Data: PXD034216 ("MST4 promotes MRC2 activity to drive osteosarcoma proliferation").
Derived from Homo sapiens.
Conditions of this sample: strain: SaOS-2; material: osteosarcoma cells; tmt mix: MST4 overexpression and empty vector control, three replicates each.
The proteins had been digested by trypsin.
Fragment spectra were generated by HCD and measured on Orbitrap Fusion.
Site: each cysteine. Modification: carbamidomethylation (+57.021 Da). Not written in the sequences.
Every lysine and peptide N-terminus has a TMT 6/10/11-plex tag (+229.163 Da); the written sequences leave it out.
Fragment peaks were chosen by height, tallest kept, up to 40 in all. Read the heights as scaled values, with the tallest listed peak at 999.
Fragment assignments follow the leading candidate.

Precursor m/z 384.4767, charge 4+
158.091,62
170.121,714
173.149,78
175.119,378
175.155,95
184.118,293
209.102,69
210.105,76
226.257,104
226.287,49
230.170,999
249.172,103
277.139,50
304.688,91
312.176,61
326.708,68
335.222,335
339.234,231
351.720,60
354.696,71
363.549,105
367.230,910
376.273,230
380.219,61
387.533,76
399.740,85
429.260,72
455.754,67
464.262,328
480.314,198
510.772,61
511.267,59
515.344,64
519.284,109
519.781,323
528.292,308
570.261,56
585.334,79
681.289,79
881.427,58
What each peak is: 230.170 cleaved tag | 367.230 b_1 | 335.222 y_3^2 | 464.262 y_5^2 | 519.781 y_6-NH3^2 | 528.292 y_6^2 | 184.118 b_1^2 | 339.234 a_1 | 376.273 y_1 | 480.314 b_2 | 519.284 y_6-H2O^2 | 304.688 b_3^2 | 399.740 y_4^2 | 326.708 y_3-NH3^2 | 455.754 y_5-NH3^2 | 515.344 y_2-NH3 | 380.219 prec-NH3^4
Candidates: {"HLQEEHRK": 0.99}
Molecular formula: C61[13C]8H113N19[15N]2O18; Calculated mass: 1533.8782 Da; Precursor error: -0.3 ppm; Bond coverage: 6 of 7; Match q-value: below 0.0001; Species: Homo sapiens; Order not fixed by the main ion series: H6-R7